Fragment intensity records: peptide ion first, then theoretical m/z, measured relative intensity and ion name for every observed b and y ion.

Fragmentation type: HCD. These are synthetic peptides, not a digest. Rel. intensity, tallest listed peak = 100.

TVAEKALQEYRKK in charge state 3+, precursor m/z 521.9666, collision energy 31
- 147.1128=1 y1
- 201.1234=15 b2
- 272.1605=1 b3
- 518.3009=3 y8 2+
- 582.3484=8 y9 2+
- 594.3722=2 y4
- 646.8697=8 y10 2+
- 682.3882=100 y11 2+
- 709.3936=2 b12 2+
- 723.4148=4 y5
- 731.9225=5 y12 2+
- 851.4734=2 y6
- 964.5574=2 y7
- 1035.5946=2 y8

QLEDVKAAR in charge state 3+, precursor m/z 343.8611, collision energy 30
- 175.1190=22 y1
- 223.1477=20 y4 2+
- 246.1561=15 y2
- 272.6819=38 y5 2+
- 317.1932=100 y3
- 330.1954=13 y6 2+
- 394.7167=16 y7 2+
- 445.2881=59 y4
- 451.2587=4 y8 2+
- 544.3566=10 y5
- 659.3835=7 y6
- 788.4261=3 y7

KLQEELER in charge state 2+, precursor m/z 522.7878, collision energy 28
- 675.3308=33 y5
- 803.3893=100 y6
- 916.4734=83 y7

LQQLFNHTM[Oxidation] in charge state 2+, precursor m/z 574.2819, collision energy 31
- 166.0532=51 y1
- 242.1499=100 b2
- 267.1009=13 y2
- 333.1392=3 y5 2+
- 370.2085=32 b3
- 404.1598=20 y3
- 483.2926=7 b4
- 517.7398=3 y8 2+
- 518.2028=27 y4
- 665.2712=45 y5
- 778.3552=35 y6
- 881.4628=3 b7
- 906.4138=42 y7